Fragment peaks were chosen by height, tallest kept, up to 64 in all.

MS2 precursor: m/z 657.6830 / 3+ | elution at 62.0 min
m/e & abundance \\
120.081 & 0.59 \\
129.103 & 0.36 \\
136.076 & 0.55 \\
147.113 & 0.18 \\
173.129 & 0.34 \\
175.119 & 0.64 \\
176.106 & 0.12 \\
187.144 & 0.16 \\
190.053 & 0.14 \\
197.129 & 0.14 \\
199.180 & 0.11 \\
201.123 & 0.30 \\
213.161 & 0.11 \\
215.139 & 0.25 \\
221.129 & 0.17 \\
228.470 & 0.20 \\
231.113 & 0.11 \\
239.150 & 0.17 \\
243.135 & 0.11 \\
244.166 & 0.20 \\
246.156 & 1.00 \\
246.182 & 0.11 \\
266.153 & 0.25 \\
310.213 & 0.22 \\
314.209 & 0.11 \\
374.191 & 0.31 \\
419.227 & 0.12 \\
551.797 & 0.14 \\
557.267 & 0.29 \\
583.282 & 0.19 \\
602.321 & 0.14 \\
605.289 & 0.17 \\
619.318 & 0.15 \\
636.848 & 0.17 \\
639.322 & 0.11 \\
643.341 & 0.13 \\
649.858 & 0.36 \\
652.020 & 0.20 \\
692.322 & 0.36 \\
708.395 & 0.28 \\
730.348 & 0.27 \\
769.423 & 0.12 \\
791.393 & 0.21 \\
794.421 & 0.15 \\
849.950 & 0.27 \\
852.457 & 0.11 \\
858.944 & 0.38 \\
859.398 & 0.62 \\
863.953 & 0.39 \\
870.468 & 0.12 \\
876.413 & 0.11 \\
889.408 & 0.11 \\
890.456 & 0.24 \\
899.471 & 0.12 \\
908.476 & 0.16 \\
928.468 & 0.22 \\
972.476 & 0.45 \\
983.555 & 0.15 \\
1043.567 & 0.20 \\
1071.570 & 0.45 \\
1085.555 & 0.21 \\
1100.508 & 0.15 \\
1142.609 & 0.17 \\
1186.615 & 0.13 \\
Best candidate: SLIEPVNQSIVVSGESGAGK [fairly confident, 90%]
Chemical formula: C84H143N23O31; Theoretical neutral mass: 1970.0320 Da; Precursor error: -2.5 ppm; Protein match: Unconventional myosin-XIX (MYO19, Q96H55); Protein positions: 119-138; Protein's organism: Homo sapiens; Residues the ladder does not order: S1-L2, E4-I10, G14-E15, S16-G19
Marked peaks: 147.113 is y1, 419.227 is y5, 605.289 is y7, 692.322 is y8, 791.393 is y9, 890.456 is y10, 201.123 is b2, 314.209 is b3, 129.103 is y1-H2O, 173.129 is a2, 652.020 is parent-NH3+++

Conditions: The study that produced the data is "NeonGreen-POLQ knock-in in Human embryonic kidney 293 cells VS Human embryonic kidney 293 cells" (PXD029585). Origin (species): Homo sapiens. Pull-down of endogenously NeonGreen-tagged DNA polymerase theta (Polθ) from nuclear extracts of HEK-293T knock-in cells to identify its binding partners, compared with the same beads incubated in extracts of untagged parental HEK cells. The study addresses how Polθ repairs DNA double-strand breaks in mitosis and interacts with homologous recombination proteins; three independent experiments were analysed. Recorded for this sample: strain: HEK-293T; material: nuclear extract; extract: mNeonGreen-Trap immunoprecipitation. The digest was prepared with trypsin. Acquisition details: instrument Orbitrap Exploris 480, fragmentation HCD.